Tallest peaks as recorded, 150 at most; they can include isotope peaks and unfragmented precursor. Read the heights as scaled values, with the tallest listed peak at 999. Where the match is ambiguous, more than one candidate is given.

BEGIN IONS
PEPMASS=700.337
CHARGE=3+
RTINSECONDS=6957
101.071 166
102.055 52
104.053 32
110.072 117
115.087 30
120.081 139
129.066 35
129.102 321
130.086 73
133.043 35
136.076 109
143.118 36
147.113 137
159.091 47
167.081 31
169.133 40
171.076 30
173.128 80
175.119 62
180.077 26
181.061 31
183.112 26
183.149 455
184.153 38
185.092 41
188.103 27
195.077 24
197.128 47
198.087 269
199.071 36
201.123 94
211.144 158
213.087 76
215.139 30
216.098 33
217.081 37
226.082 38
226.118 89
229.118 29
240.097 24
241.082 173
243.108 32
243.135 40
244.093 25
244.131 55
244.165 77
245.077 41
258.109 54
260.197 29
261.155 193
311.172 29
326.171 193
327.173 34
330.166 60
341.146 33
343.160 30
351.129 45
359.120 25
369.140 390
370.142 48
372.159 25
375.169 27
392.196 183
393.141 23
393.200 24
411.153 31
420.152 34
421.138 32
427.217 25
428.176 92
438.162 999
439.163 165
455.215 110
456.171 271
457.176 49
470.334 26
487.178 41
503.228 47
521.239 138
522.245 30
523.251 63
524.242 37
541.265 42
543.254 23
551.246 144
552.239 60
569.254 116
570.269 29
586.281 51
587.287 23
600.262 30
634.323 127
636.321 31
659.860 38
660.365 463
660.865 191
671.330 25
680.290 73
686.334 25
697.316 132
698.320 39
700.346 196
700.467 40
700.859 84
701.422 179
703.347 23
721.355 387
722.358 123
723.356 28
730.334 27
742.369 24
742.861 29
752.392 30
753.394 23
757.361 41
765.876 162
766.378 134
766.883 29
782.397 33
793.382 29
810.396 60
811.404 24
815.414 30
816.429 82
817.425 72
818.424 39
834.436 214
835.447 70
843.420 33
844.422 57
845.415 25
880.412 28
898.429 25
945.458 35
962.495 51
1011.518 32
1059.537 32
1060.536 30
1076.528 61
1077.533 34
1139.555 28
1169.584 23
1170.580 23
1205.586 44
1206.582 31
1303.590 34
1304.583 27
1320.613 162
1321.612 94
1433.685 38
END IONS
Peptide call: [Gln->pyro-Glu]-QEQSLPIDENQLSLEMNK (confident)
Modifications: cyclisation to pyroglutamate on the N-terminus
Chemical formula: C88H143N23O34S
Matched intensity: 68%
Bond coverage: 16 of 17
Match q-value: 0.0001
Protein: Neprilysin (Mme, Q61391)
Residues: 258-275
Residues whose order the peaks leave open: Q1-E2
Annotated peaks: 147.11: y1, 261.16: y2, 392.20: y3, 521.24: y4, 634.32: y5, 721.36: y6, 834.44: y7, 962.50: y8, 1076.53: y9, 1205.59: y10, 1320.61: y11, 1433.69: y12, 765.88: y13(2+), 241.08: b2, 369.14: b3, 456.17: b4, 569.25: b5, 129.10: y1-18, 130.09: y1-17, 244.13: y2-17, 375.17: y3-17, 503.23: y4-18, 703.35: y6-18, 816.43: y7-18, 1303.59: y11-17, 757.36: y13-17(2+), 351.13: b3-18, 438.16: b4-18, 551.25: b5-18, 213.09: a2, 341.15: a3, 428.18: a4, 541.27: a5, 173.13: int. SL-28, 183.11: int. SL-18, 183.15: int. LP-28, 188.10: int. QS-28, 198.09: int. QS-18, 201.12: int. SL, 211.14: int. LP, 215.14: int. LE-28, 216.10: int. QS, 217.08: int. DE-28, 226.08: int. EN-18, 229.12: int. ID, 240.10: int. EQ-18, 243.11: int. NQ, 243.14: int. LE, 244.09: int. EN, 245.08: int. DE, 258.11: int. EQ, 326.17: int. PID, 330.17: int. SLE, 359.12: int. DEN, 455.22: int. PIDE, 487.18: int. DENQ, 697.32: int. PIDENQ, 101.07: imm Q, 102.06: imm E, 104.05: imm M, 184.15: int. LP-28 isotope, 327.17: int. PID isotope, 370.14: b3 isotope, 393.20: y3 isotope, 439.16: b4-18 isotope, 457.18: b4 isotope, 522.25: y4 isotope, 698.32: int. PIDENQ isotope, 722.36: y6 isotope, 723.36: y6 2nd isotope, 766.38: y13(2+) isotope, 766.88: y13(2+) 2nd isotope, 835.45: y7 isotope, 1077.53: y9 isotope, 1206.58: y10 isotope, 1304.58: y11-17 isotope, 1321.61: y11 isotope

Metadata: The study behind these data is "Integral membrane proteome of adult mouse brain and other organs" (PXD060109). The sample originates from Mus musculus. Experimental condition: genotype: wild type; material: kidney; extract: integral membrane fraction (carbonate-extracted); time: adult. The digestion used trypsin.